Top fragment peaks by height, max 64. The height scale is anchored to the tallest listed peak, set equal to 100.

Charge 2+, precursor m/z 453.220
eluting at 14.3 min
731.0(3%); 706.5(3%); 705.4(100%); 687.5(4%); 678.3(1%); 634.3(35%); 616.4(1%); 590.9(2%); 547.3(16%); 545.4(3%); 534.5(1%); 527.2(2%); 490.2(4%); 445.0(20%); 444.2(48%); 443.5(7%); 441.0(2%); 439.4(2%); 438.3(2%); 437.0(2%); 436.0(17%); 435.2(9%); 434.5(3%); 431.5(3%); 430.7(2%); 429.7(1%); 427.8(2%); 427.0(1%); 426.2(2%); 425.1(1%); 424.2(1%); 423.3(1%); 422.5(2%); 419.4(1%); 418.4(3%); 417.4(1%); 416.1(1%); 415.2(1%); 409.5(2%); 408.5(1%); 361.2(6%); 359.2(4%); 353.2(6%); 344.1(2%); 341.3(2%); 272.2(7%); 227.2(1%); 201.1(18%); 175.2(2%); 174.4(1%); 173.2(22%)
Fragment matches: 173.2 -> a2, 201.1 -> b2, 272.2 -> y2-H2O, 353.2 -> y6++, 361.2 -> y3, 444.2 -> precursor-H2O++, 490.2 -> y4, 527.2 -> b5-H2O, 705.4 -> y6, 706.5 -> y6 isotope
Possible sequences:
1) ISNTEADR	almost certain, 99%
Modified residues: none | Formula: C35H60N12O16 | Calculated mass: 904.4250 Da | Explained intensity: 56% | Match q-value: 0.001

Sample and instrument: In terms of species, the sample is from Verticillium longisporum. Recorded for this sample: strain: Vl43; material: culture supernatant (exoproteome); medium: simulated xylem medium; time: 4 days in test medium after 4 days pre-culture. The digest was prepared with trypsin. Note that the data were acquired on LTQ Orbitrap Velos with CID fragmentation. The fragment scans are low resolution (about ±0.5 m/z).